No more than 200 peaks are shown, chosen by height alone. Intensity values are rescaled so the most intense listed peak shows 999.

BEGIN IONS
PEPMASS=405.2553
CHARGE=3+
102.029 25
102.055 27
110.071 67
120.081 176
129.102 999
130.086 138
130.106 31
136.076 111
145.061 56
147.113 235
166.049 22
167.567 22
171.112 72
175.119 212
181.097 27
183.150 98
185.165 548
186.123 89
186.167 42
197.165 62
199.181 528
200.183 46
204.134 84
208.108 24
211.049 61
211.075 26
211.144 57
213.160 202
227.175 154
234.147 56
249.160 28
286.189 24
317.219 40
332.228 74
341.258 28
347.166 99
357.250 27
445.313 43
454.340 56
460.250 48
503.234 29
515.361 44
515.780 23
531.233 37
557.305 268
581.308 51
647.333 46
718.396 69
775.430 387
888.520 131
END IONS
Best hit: no peptide assigned
Precursor neutral mass: 1212.744 Da

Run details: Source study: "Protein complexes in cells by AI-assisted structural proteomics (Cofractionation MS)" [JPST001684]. Taxon: Bacillus subtilis subsp. subtilis str. 168. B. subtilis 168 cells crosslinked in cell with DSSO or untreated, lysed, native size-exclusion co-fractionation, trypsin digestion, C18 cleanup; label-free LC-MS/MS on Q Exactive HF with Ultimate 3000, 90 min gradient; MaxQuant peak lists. The sample: strain: 168. Proteins were proteolysed with trypsin.